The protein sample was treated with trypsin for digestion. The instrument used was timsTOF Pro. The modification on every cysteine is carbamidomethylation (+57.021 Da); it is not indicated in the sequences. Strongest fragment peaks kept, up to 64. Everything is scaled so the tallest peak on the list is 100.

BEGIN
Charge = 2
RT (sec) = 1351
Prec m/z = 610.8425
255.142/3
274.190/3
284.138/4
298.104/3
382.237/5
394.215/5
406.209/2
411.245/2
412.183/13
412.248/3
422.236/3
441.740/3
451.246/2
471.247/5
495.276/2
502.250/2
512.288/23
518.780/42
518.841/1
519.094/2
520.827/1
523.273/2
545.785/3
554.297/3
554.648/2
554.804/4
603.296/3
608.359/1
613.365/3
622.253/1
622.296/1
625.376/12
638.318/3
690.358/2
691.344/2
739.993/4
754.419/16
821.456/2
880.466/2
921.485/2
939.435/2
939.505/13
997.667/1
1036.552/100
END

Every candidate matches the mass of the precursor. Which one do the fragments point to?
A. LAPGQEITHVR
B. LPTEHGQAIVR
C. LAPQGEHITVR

A, namely LAPGQEITHVR.

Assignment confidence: secure
Annotation:
y2+: 274.190
y3-NH3+: 394.215
y3+: 411.245
int. PGQE: 412.183
y7++: 441.740
y4+: 512.288
y9++: 518.780
y10-NH3++: 545.785
y10++: 554.297
y5+: 625.376
y6+: 754.419
y8-H2O+: 921.485
y8+: 939.505
y9+: 1036.552